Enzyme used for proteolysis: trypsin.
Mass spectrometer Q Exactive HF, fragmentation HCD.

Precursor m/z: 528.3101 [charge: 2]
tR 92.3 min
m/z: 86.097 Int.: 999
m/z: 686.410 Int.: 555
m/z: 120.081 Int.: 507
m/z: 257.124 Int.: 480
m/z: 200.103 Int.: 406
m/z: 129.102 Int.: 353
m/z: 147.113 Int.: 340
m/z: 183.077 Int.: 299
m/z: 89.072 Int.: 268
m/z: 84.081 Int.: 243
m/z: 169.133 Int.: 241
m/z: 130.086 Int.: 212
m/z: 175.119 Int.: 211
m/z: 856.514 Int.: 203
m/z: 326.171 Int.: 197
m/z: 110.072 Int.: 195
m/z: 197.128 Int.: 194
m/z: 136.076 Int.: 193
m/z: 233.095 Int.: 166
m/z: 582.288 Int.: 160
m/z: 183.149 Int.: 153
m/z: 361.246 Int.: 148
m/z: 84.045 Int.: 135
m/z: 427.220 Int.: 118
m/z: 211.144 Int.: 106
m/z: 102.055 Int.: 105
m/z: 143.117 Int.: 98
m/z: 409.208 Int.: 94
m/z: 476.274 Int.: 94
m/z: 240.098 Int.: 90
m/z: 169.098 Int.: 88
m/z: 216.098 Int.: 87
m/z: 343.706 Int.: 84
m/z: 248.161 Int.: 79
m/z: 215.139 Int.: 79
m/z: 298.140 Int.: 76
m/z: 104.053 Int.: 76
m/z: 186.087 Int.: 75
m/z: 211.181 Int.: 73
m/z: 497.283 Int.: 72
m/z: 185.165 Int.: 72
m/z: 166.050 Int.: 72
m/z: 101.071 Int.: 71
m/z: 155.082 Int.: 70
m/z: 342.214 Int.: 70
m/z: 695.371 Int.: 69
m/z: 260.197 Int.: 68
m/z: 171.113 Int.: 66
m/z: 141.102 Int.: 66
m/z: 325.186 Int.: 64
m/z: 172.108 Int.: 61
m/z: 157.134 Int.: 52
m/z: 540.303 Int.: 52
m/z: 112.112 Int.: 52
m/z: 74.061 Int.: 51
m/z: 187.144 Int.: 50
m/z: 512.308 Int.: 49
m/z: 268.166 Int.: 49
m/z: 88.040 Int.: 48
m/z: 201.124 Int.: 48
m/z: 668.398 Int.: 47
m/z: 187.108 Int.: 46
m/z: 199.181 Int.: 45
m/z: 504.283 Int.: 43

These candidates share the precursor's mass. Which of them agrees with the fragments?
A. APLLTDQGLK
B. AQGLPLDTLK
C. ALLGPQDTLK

Final answer: B, AQGLPLDTLK. Matching b and y ions: 3 for A, 10 for B and 5 for C.

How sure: 99%
Explained peaks:
  147.11 y(1)
  260.20 y(2)
  361.25 y(3)
  476.27 y(4)
  686.41 y(6)
  343.71 y(6) 2+
  856.51 y(8)
  200.10 b(2)
  257.12 b(3)
  695.37 b(7)
  129.10 y(1)-H2O
  130.09 y(1)-NH3
  668.40 y(6)-H2O
  183.08 b(2)-NH3
  240.10 b(3)-NH3
  172.11 a(2)
  143.12 GL-CO internal
  171.11 GL internal
  183.15 LP-CO internal
  186.09 QG internal
  187.14 TL-CO internal
  197.13 TL-H2O internal
  211.14 LP internal
  215.14 TL internal
  268.17 GLP internal
  326.17 PLD internal
  427.22 PLDT internal
  540.30 PLDTL internal
  74.06 immonium T
  84.05 immonium Q-NH3
  84.08 immonium K-NH3
  86.10 immonium L/I
  88.04 immonium D
  101.07 immonium Q